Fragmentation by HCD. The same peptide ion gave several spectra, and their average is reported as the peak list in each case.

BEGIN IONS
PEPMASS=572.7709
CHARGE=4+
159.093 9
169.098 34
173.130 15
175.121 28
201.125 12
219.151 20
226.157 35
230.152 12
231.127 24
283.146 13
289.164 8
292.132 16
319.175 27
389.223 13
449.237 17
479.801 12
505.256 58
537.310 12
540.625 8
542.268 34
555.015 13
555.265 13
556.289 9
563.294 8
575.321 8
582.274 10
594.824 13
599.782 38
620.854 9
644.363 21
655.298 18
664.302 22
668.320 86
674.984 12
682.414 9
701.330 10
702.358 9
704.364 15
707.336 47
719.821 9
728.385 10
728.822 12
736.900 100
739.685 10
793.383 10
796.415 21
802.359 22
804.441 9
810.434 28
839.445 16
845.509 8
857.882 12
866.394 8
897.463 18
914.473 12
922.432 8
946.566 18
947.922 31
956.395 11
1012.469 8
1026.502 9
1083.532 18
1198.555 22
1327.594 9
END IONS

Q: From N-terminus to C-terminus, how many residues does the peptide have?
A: 19 amino acid residues.

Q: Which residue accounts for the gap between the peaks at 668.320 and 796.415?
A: The observed gap, 128.095, agrees with the residue mass of lysine (K), 128.095.

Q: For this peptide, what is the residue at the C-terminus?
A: Arginine, i.e. R.

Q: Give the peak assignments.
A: 175.121 (y1); 319.175 (y3); 505.256 (y4); 668.320 (y5); 796.415 (y6); 897.463 (y7); 449.237 (y7++); 1026.502 (y8); 1083.532 (y9); 542.268 (y9++); 1198.555 (y10); 599.782 (y10++); 1327.594 (y11); 664.302 (y11++); 728.822 (y12++); 802.359 (y13++); 866.394 (y14++); 947.922 (y15++); 674.984 (y16+++); 707.336 (y17+++); 739.685 (y18+++); 555.015 (y18++++); 169.098 (b2); 655.298 (y11-H2O++); 719.821 (y12-H2O++); 857.882 (y14-NH3++); 226.157 (int. PK); 230.152 (int. TK); 292.132 (int. YQ); 389.223 (int. PKY); 793.383 (int. PKYQFE); 159.093 (imm W); 555.265 (y18++++ isotope)

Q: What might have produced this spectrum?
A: APPKYQFEEN(+0.98)GETKYWSGR (high, 99%)